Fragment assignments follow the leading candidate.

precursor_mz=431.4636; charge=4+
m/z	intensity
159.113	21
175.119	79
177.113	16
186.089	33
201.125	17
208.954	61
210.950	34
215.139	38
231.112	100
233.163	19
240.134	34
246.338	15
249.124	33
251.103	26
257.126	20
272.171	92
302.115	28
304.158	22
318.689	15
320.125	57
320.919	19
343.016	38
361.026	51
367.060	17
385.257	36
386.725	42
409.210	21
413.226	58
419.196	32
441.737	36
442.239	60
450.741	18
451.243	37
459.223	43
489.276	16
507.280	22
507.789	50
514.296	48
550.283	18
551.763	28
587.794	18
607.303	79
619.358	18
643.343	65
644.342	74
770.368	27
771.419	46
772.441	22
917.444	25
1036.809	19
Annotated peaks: 175.119 (y(1)), 413.226 (y(3)), 607.303 (y(5)), 304.158 (y(5)^2+), 770.368 (y(6)), 917.444 (y(7)), 459.223 (y(7)^2+), 551.763 (y(9)^2+), 251.103 (b(2)), 550.283 (b(5)), 320.125 (b(3)-H2O), 419.196 (b(4)-H2O), 257.126 (internal AGQ)
Sequences that fit:
#1 YSSVIAGQFYGHTHR - 99%
PTMs: none; Elemental formula: C78H111N23O22; Monoisotopic mass: 1721.8274 Da; Precursor mass error: -1.2 ppm; Explained intensity: 28%; Cleavages seen: 8 of 14; From protein: Cyclic GMP-AMP phosphodiesterase SMPDL3A (Smpdl3a, P70158); Position in protein: 279-293; Residues the ladder does not order: Y1-S2, S3-I5, G7-Q8, G11-H12, T13-H14

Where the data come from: The sample comes from Mus musculus. Peptides were produced with trypsin as the protease. Run on Orbitrap Exploris 480, fragmented with HCD.